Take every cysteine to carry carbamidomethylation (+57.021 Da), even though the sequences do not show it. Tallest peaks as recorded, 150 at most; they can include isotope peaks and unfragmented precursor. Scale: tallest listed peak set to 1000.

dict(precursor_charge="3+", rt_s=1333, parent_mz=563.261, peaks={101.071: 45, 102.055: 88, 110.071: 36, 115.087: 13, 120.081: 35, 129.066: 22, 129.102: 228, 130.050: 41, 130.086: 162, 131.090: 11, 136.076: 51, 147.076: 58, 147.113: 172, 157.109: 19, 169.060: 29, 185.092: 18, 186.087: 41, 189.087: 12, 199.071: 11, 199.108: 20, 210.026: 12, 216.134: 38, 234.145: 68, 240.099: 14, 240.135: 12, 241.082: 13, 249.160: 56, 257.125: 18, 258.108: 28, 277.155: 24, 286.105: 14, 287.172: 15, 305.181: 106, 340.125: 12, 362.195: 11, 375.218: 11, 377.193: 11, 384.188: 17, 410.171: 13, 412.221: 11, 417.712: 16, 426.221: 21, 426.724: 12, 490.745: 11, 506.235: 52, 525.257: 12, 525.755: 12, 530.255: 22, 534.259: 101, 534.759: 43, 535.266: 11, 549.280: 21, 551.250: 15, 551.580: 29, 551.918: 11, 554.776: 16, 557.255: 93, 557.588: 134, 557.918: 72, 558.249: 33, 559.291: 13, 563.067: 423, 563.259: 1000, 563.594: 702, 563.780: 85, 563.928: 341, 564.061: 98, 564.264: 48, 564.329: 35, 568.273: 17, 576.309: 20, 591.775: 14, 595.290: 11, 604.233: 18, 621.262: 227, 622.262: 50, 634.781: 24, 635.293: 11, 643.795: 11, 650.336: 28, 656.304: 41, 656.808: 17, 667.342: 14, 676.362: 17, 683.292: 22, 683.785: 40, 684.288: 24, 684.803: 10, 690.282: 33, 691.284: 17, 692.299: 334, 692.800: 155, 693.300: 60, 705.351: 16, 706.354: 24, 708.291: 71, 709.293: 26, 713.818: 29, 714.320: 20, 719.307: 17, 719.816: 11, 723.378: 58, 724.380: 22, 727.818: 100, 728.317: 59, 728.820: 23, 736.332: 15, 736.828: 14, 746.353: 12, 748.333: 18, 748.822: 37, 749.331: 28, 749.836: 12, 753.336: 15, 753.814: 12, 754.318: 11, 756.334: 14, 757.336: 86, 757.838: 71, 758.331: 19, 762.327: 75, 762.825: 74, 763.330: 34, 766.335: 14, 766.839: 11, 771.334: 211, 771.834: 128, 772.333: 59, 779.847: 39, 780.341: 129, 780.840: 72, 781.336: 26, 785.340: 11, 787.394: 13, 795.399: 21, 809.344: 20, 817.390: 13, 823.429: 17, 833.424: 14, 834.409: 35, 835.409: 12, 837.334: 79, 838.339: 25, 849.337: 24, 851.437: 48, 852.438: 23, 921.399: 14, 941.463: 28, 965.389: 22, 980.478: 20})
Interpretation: RYGEDSEQFRDASK, probability 0.99
Formula: C70H106N22O27; Backbone bonds with an ion: 13 of 13; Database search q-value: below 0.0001; From protein: Renin receptor (ATP6AP2, O75787); Residues: 225-238; Organism: Homo sapiens; Measured neutral mass: 1686.761 Da; Order not fixed by the main ion series: none
Fragment matches: imm Q (101.071), imm E (102.055), imm F (120.081), y1-H2O (129.102), y1-NH3 (130.086), y1-NH3 iso1 (131.090), imm Y (136.076), y1 (147.113), y2-H2O (216.134), y2 (234.145), EQ-H2O internal (240.099), EQ internal (258.108), y3-H2O (287.172), y3 (305.181), y6^2 (362.195), b3 (377.193), b7-H2O^2 (410.171), y7-NH3^2 (417.712), y7^2 (426.221), y7^2 iso1 (426.724), y8^2 (490.745), b4 (506.235), y9-H2O^2 (525.257), y9-H2O^2 iso1 (525.755), y9^2 (534.259), y9^2 iso1 (534.759), y9^2 iso2 (535.266), parent-H2O^3 (557.255), parent-NH3^3 (557.588), parent-NH3^3 iso1 (557.918), parent-NH3^3 iso2 (558.249), parent^3 (563.259), parent^3 iso1 (563.594), parent^3 iso2 (563.928), parent^3 iso3 (564.264), y5 (576.309), y10^2 (591.775), b5-NH3 (604.233), b5 (621.262), b5 iso1 (622.262), b10^2 (634.781), b11-H2O^2 (683.292), b11-NH3^2 (683.785), b11-NH3^2 iso1 (684.288), y12^2 (684.803), b6-H2O (690.282), b6-H2O iso1 (691.284), b11^2 (692.299), b11^2 iso1 (692.800), b11^2 iso2 (693.300), y6-NH3 (706.354), b6 (708.291), b6 iso1 (709.293), b12-NH3^2 (719.307), y6 (723.378), y6 iso1 (724.380), b12^2 (727.818), b12^2 iso1 (728.317), b12^2 iso2 (728.820), y13-H2O^2 (757.336), y13-H2O^2 iso1 (757.838), b13-H2O^2 (762.327), b13-H2O^2 iso1 (762.825), b13-H2O^2 iso2 (763.330), y13^2 (766.335), y13^2 iso1 (766.839), b13^2 (771.334), b13^2 iso1 (771.834), b13^2 iso2 (772.333), a7 (809.344), y7-H2O (833.424), y7-NH3 (834.409), y7-NH3 iso1 (835.409), b7 (837.334), b7 iso1 (838.339), y7 (851.437), y7 iso1 (852.438), b8 (965.389), y8 (980.478)

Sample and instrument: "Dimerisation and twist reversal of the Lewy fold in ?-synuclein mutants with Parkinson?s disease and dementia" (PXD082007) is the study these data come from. Sample from Homo sapiens. Peptides were generated by digestion with trypsin. Fragmentation: HCD.